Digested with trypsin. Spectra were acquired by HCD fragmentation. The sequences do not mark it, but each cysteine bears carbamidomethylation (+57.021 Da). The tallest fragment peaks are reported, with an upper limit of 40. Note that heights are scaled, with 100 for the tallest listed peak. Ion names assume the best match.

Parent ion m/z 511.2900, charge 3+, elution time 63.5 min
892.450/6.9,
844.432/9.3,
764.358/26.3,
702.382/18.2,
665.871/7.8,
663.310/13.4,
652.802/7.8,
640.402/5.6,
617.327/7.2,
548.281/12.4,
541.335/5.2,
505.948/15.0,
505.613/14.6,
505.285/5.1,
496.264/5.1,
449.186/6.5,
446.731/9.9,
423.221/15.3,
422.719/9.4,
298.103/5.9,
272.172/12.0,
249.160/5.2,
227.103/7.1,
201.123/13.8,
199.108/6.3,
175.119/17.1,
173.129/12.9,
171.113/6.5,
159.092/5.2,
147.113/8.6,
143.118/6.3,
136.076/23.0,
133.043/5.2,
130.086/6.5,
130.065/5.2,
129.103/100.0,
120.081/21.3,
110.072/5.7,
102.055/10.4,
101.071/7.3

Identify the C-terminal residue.
Arginine (R).

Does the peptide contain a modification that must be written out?
Modifications to report: none.

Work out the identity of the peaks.
y1 (175.12), y2 (272.17), y4 (548.28), y5 (663.31), y6 (764.36), y7 (892.45), y7²⁺ (446.73), y8²⁺ (496.26), y10²⁺ (617.33), y12²⁺ (702.38), b5 (541.34), b6 (640.40), precursor-H2O³⁺ (505.29), precursor-NH3³⁺ (505.61), Imm-E (102.06), Imm-F (120.08), precursor-NH3³⁺ iso1 (505.95)

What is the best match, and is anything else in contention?
1) KGLIEVKTDEFPR [near certain, 99%]

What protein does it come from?
Acetyl-CoA acetyltransferase, cytosolic (ACAT2, Q9BWD1), residues 211 to 223.

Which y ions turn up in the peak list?
y1, y2, y4, y5, y6, y7, y8, y10 and y12.